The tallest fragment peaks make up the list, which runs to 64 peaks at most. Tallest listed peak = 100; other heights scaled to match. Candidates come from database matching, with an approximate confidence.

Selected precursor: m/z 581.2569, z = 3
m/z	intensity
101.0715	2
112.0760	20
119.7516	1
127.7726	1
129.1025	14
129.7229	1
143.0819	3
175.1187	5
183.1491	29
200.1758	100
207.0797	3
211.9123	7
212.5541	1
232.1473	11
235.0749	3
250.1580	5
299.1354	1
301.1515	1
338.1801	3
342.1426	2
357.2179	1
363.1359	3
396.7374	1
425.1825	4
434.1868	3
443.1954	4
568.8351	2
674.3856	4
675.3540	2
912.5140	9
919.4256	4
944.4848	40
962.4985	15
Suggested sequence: M(ox)SQASNPYGDGEASRR 0.90
Mass error: +0.2 ppm; Cleavages seen: 4 of 15; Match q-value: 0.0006; Measured neutral mass: 1740.749 Da; Order taken from the database: M1-S2, A4-D10, G11-R15
Ions assigned: y1 = 175.1187, b2 = 235.0749, a2 = 207.0797, y6²⁺ = 338.1801, b3 = 363.1359, immonium Q = 101.0715, y6 = 675.3540, b3-CH4SO = 299.1354

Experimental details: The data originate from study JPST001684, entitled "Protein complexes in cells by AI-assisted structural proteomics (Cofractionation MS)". Sample species: Bacillus subtilis subsp. subtilis str. 168. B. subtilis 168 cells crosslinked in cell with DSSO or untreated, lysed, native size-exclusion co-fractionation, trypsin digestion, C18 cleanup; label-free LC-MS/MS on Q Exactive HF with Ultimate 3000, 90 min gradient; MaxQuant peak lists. Sample details: strain: 168. Enzymatic digestion was performed using trypsin.